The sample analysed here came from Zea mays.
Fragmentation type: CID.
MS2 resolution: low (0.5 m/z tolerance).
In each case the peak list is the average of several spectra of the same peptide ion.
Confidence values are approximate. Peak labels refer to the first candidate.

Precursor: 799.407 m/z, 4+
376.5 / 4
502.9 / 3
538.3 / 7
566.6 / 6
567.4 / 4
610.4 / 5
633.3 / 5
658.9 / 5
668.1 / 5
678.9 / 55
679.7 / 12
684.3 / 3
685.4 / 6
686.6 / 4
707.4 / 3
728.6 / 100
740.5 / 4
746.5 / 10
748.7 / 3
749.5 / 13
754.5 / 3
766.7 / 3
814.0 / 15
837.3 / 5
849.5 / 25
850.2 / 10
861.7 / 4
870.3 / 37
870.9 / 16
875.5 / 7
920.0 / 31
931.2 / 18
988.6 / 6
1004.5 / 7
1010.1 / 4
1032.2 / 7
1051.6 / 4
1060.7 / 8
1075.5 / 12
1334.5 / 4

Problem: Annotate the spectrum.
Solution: 678.9 -> y10++, 728.6 -> y11++, 849.5 -> y13++, 931.2 -> y14++, 988.6 -> y15++, 1032.2 -> y16++, 1060.7 -> y17++, 633.3 -> b4, 746.5 -> b5, 875.5 -> b6, 1004.5 -> b7, 1075.5 -> b8, 749.5 -> b12++, 814.0 -> b13++, 870.3 -> b14++, 920.0 -> b15++, 1051.6 -> y17-H2O++, 740.5 -> b12-H2O++

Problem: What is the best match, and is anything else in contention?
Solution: [TMT6plex]-C[Carbamidomethyl]ATALEEAGSDYEIVPINFATAEHK[TMT6plex]
Certainty: 99%

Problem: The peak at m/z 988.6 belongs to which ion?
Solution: The ion observed at m/z 988.6 is y15++. It represents the last 15 residues (DYEIVPINFATAEHK), charge 2+.

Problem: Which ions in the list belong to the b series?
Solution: b4, b5, b6, b7, b8, b12, b13, b14 and b15.